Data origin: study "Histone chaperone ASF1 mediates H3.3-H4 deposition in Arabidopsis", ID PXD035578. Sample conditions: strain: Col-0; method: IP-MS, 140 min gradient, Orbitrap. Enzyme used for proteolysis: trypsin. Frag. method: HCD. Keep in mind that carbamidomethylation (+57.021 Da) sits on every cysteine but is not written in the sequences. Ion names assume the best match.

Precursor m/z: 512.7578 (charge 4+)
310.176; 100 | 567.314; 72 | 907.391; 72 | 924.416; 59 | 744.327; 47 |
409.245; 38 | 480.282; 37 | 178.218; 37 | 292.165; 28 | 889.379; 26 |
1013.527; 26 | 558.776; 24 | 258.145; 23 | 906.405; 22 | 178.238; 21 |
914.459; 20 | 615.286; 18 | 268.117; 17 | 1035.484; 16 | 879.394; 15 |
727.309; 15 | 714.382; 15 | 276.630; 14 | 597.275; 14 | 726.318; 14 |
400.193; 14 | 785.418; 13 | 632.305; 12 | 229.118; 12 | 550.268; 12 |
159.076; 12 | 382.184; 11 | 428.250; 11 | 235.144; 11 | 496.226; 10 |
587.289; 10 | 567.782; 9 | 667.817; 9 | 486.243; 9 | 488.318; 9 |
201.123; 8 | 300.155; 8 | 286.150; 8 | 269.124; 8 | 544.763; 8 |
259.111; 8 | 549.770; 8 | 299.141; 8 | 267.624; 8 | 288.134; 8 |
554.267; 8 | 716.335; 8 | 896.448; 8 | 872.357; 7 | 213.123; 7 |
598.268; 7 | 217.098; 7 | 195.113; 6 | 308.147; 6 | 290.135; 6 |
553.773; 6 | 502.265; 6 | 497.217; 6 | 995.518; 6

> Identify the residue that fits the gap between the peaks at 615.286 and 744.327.
Here the gap is 129.041, a match for glutamate (E) with its residue mass of 129.043.

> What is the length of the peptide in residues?
17 amino acid residues.

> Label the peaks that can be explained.
ion	m/z
SA internal	159.076
VE-CO internal	201.123
VE internal	229.118
SAV internal	258.145
b2-NH3	269.124
b2	286.150
y2-H2O	292.165
b5-H2O(2+)	299.141
VEA internal	300.155
b5(2+)	308.147
y2	310.176
b3-H2O	382.184
b3	400.193
y3	409.245
KVEA internal	428.250
y4	480.282
RNNT internal	486.243
b4-H2O	496.226
b9-H2O(2+)	558.776
y5	567.314
b9(2+)	567.782
a5	587.289
b5-H2O	597.275
b5	615.286
b10(2+)	632.305
b11(2+)	667.817
y6	714.382
a6	716.335
b6-H2O	726.318
b6	744.327
y7	785.418
a7	879.394
b7-H2O	889.379
y8-H2O	896.448
b7	907.391
y8	914.459
y9-H2O	995.518
y9	1013.527
b8	1035.484

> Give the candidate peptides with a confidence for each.
  ERNNTEYKVEAFSAVYK - 99%

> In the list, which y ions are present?
y2, y3, y4, y5, y6, y7, y8 and y9.